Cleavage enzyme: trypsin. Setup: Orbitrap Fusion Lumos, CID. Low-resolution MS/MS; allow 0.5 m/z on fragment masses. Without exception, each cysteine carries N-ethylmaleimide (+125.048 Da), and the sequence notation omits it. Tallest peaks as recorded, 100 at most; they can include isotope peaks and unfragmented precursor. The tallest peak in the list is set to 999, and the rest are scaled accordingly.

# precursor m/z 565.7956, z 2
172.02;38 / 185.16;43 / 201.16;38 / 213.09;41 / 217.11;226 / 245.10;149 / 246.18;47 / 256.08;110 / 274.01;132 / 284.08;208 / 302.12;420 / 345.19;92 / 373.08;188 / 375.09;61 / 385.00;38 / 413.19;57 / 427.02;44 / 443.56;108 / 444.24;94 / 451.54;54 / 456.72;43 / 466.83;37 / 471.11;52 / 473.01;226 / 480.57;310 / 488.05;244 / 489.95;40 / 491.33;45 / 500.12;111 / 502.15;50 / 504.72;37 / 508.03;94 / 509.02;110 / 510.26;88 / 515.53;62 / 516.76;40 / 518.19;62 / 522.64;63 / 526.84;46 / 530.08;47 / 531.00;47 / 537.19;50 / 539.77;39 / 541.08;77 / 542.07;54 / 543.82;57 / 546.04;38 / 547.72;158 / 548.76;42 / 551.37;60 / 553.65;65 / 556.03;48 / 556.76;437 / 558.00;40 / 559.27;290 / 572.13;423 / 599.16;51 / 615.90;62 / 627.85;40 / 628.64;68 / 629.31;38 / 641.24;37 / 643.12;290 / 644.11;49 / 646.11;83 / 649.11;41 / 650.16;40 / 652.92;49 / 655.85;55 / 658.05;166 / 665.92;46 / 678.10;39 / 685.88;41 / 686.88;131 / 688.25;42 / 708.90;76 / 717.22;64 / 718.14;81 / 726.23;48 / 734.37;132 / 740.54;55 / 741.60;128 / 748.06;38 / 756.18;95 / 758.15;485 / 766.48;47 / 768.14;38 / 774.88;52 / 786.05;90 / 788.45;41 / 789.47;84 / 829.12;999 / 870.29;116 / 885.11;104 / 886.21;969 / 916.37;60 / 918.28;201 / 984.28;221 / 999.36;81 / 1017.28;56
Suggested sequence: DWADAGAVVVK (almost certain, 99%)
Mods: none | Molecular formula: C51H79N13O16 | Precursor mass error: -0.1 ppm | Matched intensity: 42% | Cleavages seen: 10 of 10 | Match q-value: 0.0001 | Order taken from the database: none
Interpreted peaks: 274.01 a2, 284.08 b2-H2O, 302.12 b2, 345.19 y3, 373.08 b3, 444.24 y4, 488.05 b4, 508.03 y10++, 541.08 b5-H2O, 556.76 p-H2O++, 572.13 y6, 615.90 b6, 643.12 y7, 644.11 y7 isotope, 686.88 b7, 758.15 y8, 768.14 b8-H2O, 786.05 b8, 829.12 y9, 885.11 b9, 984.28 b10